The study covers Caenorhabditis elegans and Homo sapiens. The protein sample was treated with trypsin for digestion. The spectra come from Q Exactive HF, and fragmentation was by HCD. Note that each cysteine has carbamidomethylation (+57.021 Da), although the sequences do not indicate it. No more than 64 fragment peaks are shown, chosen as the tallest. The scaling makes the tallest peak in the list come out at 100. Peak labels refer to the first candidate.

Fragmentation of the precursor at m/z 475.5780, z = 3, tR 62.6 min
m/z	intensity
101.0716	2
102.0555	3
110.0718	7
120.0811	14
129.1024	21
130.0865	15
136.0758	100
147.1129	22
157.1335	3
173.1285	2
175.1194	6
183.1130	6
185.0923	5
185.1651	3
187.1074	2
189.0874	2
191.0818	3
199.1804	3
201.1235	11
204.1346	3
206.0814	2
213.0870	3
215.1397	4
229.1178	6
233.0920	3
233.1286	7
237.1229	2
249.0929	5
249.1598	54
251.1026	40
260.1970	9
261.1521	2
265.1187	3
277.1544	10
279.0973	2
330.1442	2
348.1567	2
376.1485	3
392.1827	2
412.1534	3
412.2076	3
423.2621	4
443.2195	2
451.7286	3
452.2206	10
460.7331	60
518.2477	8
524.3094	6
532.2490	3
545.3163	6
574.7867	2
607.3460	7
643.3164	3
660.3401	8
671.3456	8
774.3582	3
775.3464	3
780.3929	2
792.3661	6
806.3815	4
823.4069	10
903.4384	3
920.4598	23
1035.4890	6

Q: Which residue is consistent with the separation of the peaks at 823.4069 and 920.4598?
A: The difference is 97.0529, which corresponds to proline (P), residue mass 97.0528.

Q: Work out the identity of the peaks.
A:
m/z 147.1129: y1
m/z 545.3163: y4
m/z 660.3401: y5
m/z 823.4069: y6
m/z 412.2076: y6(2+)
m/z 920.4598: y7
m/z 460.7331: y7(2+)
m/z 1035.4890: y8
m/z 518.2477: y8(2+)
m/z 574.7867: y9(2+)
m/z 277.1544: b2
m/z 129.1024: y1-H2O
m/z 130.0865: y1-NH3
m/z 643.3164: y5-NH3
m/z 806.3815: y6-NH3
m/z 903.4384: y7-NH3
m/z 451.7286: y7-H2O(2+)
m/z 452.2206: y7-NH3(2+)
m/z 249.1598: a2
m/z 185.0923: int(DP-CO)
m/z 201.1235: int(ID-CO)
m/z 213.0870: int(DP)
m/z 229.1178: int(ID)
m/z 251.1026: int(YD-CO)
m/z 279.0973: int(YD)
m/z 376.1485: int(DPY)
m/z 392.1827: int(YID)
m/z 532.2490: int(PYDR)
m/z 774.3582: int(PYDRQN)
m/z 101.0716: Imm-Q
m/z 136.0758: Imm-Y

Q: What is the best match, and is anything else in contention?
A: LYIDPYDRQNK
Assignment confidence: 0.99